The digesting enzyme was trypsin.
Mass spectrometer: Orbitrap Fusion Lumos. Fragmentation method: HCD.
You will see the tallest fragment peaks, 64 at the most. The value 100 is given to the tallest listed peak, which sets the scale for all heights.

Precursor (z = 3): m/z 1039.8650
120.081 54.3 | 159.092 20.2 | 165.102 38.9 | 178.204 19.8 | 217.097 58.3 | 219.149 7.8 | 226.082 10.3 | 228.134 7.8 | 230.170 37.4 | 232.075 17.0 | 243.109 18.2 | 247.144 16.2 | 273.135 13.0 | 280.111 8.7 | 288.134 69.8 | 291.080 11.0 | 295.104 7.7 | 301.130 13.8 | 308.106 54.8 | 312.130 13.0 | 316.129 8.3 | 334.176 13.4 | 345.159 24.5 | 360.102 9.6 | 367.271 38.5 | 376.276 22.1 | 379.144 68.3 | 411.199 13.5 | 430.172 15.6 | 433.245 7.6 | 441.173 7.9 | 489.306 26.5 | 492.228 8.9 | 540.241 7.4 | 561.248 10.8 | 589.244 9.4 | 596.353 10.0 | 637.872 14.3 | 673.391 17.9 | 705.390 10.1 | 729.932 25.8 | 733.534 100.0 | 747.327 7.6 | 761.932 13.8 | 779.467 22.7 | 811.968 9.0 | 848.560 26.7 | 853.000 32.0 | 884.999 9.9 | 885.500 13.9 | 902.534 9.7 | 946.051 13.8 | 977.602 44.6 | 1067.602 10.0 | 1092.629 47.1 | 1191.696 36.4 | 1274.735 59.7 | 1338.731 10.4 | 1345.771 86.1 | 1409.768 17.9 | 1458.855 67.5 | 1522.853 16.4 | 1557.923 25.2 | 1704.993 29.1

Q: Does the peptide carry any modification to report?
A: Yes, this peptide carries carbamidomethylation on C2, oxidation on M16, a TMT 6/10/11-plex tag on K21 and a TMT 6/10/11-plex tag on K22.

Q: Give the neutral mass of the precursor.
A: From (m/z − 1.00728) × 3 we get 3116.573 Da.

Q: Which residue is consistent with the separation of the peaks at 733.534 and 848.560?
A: The residue mass of aspartate (D) is 115.027, which matches the gap of 115.026.

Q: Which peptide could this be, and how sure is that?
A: FC(+57.02)ALNWENQSVFVLAM(+15.99)VDEDK(+229.16)K(+229.16) (99%)

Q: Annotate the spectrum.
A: {"immonium F": 120.081, "immonium W": 159.092, "int(VF-CO)": 219.149, "int(LN)": 228.134, "cleaved tag": 230.170, "int(C(+57.02)A)": 232.075, "int(NQ)": 243.109, "int(VF)": 247.144, "int(NW-CO)": 273.135, "a2+": 280.111, "int(WE-CO)": 288.134, "int(NW)": 301.130, "b2+": 308.106, "int(WE)": 316.129, "int(SVF)": 334.176, "int(C(+57.02)AL)": 345.159, "int(DED)": 360.102, "y2++": 367.271, "y1+": 376.276, "b3+": 379.144, "int(NWE)": 430.172, "int(SVFV)": 433.245, "y4++": 489.306, "b4+": 492.228, "b5-NH3+": 589.244, "y6++": 596.353, "y8-CH4SO++": 673.391, "y8++": 705.390, "y9-CH4SO++": 729.932, "y2+": 733.534, "y9++": 761.932, "y3+": 848.560, "y11-CH4SO++": 853.000, "y11++": 884.999, "y11++ isotope": 885.500, "y4+": 977.602, "y5+": 1092.629, "y6+": 1191.696, "y7-CH4SO+": 1274.735, "y7+": 1338.731, "y8-CH4SO+": 1345.771, "y8+": 1409.768, "y9-CH4SO+": 1458.855, "y9+": 1522.853, "y10-CH4SO+": 1557.923, "y11-CH4SO+": 1704.993}

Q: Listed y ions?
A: y1, y2, y3, y4, y5, y6, y7, y8, y9 and y11.

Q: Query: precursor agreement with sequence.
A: Error +0.5 ppm vs. calculated m/z 1039.8645.

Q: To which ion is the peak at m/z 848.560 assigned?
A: The signal at m/z 848.560 corresponds to y3+, namely the last 3 residues (DKK), charge 1+.